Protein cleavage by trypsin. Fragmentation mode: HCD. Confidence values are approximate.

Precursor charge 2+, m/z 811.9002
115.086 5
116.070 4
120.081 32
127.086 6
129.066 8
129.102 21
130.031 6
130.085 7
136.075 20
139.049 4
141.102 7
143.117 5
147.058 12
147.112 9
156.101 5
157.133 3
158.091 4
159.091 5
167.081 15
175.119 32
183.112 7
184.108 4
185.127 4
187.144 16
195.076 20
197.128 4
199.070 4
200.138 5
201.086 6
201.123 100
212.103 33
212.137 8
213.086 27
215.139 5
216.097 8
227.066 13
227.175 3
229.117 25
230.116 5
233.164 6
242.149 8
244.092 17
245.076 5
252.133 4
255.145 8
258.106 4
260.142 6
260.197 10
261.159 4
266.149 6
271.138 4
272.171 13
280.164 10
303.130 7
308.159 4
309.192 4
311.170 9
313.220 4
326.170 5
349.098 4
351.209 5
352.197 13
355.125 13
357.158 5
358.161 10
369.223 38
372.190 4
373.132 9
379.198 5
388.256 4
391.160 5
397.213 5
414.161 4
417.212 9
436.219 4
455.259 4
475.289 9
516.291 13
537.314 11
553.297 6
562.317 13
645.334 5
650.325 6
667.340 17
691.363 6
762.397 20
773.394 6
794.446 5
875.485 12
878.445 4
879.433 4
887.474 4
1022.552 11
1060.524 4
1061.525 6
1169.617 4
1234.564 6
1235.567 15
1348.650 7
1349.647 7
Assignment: DIEDQFLAESSQLK [confident, 99%]
PTMs: none; Elemental formula: C70H111N17O27; Mass error: +1.4 ppm; Share of listed intensity explained: 30%; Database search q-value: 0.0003; Residues whose order the peaks leave open: D1-I2, D4-Q5
Identified fragments:
120.081,immonium F
129.102,y1-H2O
130.085,y1-NH3
147.112,y1
201.123,a2
229.117,b2
260.197,y2
303.130,int. SSQ
358.161,b3
388.256,y3
391.160,int. DQF
475.289,y4
562.317,y5
691.363,y6
762.397,y7
875.485,y8
1022.552,y9